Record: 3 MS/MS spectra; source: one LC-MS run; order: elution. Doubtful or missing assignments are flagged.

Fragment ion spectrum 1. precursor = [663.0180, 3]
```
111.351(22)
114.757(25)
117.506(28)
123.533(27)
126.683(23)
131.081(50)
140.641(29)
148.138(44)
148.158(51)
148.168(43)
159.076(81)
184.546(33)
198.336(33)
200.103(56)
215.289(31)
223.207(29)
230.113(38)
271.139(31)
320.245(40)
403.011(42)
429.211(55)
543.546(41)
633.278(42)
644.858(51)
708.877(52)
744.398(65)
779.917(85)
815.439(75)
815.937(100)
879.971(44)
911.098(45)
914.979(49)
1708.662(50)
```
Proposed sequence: SAAQAAAQTNSN[Deamidated]AAGKQLRK 0.40; else SAAQAAAQTN[Deamidated]SNAAGKQLRK 0.30; else SAAQAAAQTNSNAAGKQ[Deamidated]LRK 0.10
Same sequence; the site is what is uncertain.
What each peak is for the leading candidate: a2 (131.081) | b2 (159.076) | int. AAG (200.103) | b3 (230.113) | int. AAQ (271.139) | b5 (429.211) | y12^2+ (644.858) | y13^2+ (708.877) | y14^2+ (744.398) | y15^2+ (779.917) | y16^2+ (815.439) | y16^2+ iso1 (815.937) | y18^2+ (914.979)

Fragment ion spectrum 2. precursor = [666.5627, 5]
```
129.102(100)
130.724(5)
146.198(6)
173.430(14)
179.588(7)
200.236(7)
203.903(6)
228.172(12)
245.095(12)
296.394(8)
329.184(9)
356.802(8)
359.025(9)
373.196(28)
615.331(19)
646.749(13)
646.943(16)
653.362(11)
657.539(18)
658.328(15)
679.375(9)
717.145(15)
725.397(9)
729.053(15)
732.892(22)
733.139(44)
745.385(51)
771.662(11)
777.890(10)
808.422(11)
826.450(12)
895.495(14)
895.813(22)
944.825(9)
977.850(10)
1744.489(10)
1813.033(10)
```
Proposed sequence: VKATPM[Oxidation]PSRPSTTPFIDKKPTSAKPSSTTPR selected as M+1 0.45
What each peak is: b2 (228.172) | y7^2+ (373.196) | y12^2+ (615.331) | y18^3+ (653.362) | y13^2+ (679.375) | y7 (745.385) | y25^3+ (895.495)

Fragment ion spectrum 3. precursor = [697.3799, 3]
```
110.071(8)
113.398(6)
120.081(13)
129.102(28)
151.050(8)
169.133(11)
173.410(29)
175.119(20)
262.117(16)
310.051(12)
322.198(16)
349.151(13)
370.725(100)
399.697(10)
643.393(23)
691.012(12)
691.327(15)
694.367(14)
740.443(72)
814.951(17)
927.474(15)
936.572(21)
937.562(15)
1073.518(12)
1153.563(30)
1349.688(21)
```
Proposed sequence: FNSLPRPDPEPVPPVGSKR selected as M+1 0.90
What each peak is: imm(F) (120.081) | y1 (175.119) | b2 (262.117) | y6^2+ (322.198) | b3 (349.151) | y7^2+ (370.725) | y6 (643.393) | y7 (740.443) | b8 (927.474) | y9 (936.572) | b10 (1153.563) | b12 (1349.688)

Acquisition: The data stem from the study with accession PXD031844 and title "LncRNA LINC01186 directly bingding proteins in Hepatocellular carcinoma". Sample source (organism): Homo sapiens. Recorded for this sample: strain: HepG2; material: cell lysate; extract: RNA pulldown, in-gel tryptic digest. Digestion: trypsin. The instrument in this experiment was Orbitrap Fusion; ions were fragmented by HCD.